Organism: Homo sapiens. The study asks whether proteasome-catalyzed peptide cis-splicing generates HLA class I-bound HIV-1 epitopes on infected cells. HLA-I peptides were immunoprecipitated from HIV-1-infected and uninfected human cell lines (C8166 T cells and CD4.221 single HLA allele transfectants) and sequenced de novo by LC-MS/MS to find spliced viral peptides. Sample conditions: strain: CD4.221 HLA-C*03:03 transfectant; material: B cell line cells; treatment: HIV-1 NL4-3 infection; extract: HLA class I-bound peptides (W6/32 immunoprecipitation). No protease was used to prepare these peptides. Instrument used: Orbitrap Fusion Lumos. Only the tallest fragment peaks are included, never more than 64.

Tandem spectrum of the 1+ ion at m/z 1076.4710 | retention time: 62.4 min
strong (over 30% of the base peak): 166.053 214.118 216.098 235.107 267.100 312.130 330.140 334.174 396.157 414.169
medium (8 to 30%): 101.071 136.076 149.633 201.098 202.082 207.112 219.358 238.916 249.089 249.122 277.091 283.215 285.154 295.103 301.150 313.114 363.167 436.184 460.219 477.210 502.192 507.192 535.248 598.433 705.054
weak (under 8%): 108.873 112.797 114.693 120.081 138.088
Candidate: YAVNSQFTM[+15.9949], 0.99
Chemical formula: C47H69N11O16S
Theoretical neutral mass: 1075.4644 Da
Precursor mass error: -0.7 ppm
Backbone bonds with an ion: 6 of 8
Protein: Histone-arginine methyltransferase CARM1 (CARM1, Q86X55)
Position in protein: 578-586
Order taken from the database: Y1-A2, N4-S5
Assignments: 235.107 = b2, 267.100 = y2, 414.169 = y3, 166.053 = y1, 330.140 = int(NSQ), 216.098 = int(SQ), 396.157 = y3-H2O, 334.174 = b3, 312.130 = int(NSQ-H2O), 214.118 = int(VN), 535.248 = b5, 363.167 = int(SQF), 301.150 = int(VNS), 477.210 = int(NSQF), 202.082 = int(NS), 207.112 = a2, 136.076 = imm. Y, 249.089 = y2-H2O, 285.154 = int(AVN), 101.071 = imm. Q, 249.122 = int(FT), 120.081 = imm. F